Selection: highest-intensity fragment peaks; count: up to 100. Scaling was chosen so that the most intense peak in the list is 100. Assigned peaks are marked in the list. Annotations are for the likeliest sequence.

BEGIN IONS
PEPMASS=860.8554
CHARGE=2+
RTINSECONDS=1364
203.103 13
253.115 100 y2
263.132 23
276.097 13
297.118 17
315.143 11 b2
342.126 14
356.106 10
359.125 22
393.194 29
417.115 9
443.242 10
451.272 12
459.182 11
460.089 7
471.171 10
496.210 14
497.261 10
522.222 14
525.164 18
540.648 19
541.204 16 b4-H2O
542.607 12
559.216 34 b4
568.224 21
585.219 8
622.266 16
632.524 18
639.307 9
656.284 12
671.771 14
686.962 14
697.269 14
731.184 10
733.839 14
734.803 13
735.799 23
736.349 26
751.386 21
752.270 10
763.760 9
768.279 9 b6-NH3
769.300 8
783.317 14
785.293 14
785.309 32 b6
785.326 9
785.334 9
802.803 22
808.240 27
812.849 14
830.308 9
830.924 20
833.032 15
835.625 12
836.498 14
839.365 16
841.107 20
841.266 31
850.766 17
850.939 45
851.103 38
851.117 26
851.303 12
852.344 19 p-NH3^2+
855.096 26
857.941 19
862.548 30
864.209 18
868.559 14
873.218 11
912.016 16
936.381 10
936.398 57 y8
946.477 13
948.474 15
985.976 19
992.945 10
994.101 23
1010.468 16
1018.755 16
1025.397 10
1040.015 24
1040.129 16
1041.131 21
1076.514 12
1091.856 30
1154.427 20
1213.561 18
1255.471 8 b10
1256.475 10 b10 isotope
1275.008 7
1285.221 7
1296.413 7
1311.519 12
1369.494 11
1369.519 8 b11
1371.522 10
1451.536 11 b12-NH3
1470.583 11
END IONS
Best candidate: WQEDPEPEDENVYA
ID confidence: probable
Also possible: none
Modifications: none; Mass error: +3.6 ppm; Explained intensity: 18%; Bonds covered: 6 of 13; Protein: NADH dehydrogenase [ubiquinone] 1 beta subcomplex subunit 11, mitochondrial (Ndufb11, O09111); Location: 53-66; Protein's organism: Mus musculus

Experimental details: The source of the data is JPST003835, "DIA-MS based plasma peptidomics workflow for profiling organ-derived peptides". Sample origin: Mus musculus. Experimental condition: material: kidney; extract: endogenous peptide extract. No digest: the peptides were measured without adding a protease. The mass spectrometer used for acquisition was timsTOF HT.